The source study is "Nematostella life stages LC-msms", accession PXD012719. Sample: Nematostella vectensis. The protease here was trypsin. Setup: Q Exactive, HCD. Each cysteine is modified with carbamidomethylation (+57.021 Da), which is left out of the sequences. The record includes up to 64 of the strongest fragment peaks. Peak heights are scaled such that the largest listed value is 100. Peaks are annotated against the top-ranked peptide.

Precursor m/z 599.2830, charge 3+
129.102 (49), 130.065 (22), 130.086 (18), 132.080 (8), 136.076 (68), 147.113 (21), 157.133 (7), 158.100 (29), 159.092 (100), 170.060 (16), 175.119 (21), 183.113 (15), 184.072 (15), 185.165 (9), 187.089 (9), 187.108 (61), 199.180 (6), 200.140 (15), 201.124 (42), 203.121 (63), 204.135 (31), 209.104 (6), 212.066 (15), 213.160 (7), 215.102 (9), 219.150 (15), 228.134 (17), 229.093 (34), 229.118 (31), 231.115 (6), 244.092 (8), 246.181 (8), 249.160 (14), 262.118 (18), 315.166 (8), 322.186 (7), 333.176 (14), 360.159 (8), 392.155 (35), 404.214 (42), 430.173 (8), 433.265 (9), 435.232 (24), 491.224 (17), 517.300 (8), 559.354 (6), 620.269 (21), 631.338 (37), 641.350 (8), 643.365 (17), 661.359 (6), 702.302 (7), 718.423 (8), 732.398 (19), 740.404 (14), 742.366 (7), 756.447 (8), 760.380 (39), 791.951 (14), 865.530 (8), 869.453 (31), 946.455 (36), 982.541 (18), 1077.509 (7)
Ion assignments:
mz,ion
147.113,y1
204.135,y2
333.176,y3
404.214,y4
517.300,y5
631.338,y6
760.380,y7
946.455,y8
1077.509,y9
229.093,b2
392.155,b3
491.224,b4
620.269,b5
129.102,y1-H2O
130.086,y1-NH3
187.108,y2-NH3
315.166,y3-H2O
742.366,y7-H2O
212.066,b2-NH3
702.302,b6-NH3
200.140,int. NI-CO
201.124,int. VE-CO
203.121,int. VM-CO
228.134,int. NI
229.118,int. VE
231.115,int. VM
244.092,int. EN
360.159,int. EVM
430.173,int. WEN
136.076,Y immonium
159.092,W immonium
First choice: NNYVEVMWENIAEGK - very high
Formula: C79H118N20O26S | Share of listed intensity explained: 67% | Backbone bonds with an ion: 13 of 14 | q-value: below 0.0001 | Protein match: Metalloendopeptidase (NEMVEDRAFT_v1g53249, A7T1P7) | Residues: 84-98 | Organism: Nematostella vectensis | Stretches of unproven order: none